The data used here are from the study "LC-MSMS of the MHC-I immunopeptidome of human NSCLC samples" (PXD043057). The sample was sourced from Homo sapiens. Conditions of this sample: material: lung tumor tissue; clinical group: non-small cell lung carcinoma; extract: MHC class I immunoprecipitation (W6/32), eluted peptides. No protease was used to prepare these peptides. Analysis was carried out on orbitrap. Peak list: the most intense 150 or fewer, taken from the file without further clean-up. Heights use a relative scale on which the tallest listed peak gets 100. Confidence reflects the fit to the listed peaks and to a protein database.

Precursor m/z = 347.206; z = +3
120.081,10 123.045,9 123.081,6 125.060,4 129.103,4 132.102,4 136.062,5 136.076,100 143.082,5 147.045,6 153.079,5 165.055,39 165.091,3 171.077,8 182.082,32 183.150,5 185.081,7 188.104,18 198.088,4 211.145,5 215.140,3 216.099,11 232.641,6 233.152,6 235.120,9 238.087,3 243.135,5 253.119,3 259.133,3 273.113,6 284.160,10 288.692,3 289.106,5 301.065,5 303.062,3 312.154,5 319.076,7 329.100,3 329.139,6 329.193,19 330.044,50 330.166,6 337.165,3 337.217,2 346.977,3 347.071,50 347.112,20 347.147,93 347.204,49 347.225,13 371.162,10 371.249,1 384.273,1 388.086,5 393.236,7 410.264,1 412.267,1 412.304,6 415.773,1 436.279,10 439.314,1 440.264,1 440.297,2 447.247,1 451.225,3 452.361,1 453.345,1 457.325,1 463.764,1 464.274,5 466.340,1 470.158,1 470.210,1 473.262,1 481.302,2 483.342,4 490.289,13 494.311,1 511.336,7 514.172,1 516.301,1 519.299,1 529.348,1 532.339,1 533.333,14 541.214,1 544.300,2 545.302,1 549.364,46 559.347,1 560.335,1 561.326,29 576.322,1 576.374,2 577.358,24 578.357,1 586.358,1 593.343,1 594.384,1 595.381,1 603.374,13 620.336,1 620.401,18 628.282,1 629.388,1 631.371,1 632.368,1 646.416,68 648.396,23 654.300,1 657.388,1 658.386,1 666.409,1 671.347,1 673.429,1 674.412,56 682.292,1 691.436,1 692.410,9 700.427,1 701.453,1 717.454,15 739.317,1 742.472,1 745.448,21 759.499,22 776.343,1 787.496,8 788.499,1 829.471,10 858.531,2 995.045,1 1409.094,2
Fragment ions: 182.082 [y1 +Y], 253.119 [y2 +A], 593.343 [y5 +RAI], 692.410 [y6 +V], 829.471 [y7 +H], 463.764 [y8²⁺ +P], 211.145 [b2 +LP], 603.374 [b5 +HVR], 674.412 [b6 +A], 787.496 [b7 +I], 858.531 [b8 +A], 657.388 [b6-NH3], 329.193 [b6-NH3²⁺], 183.150 [a2], 646.416 [a6], 759.499 [a7], 393.236 [int HVR], 412.267 [int RAIA], 440.297 [int VRAI], 464.274 [int HVRA], 490.289 [int PHVR], 561.326 [int PHVRA], 136.076 [imm Y], 658.386 [b6-NH3+i], 788.499 [b7+i]
Peptide call: LPHVRAIAY
How sure: 99%
Share of listed intensity explained: 35%
Bond coverage: 8 of 8
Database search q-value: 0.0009
Protein match: Nuclear factor 1 B-type (NFIB, O00712)
Protein's organism: Homo sapiens
Neutral mass: 1038.596 Da
Residues the ladder does not order: none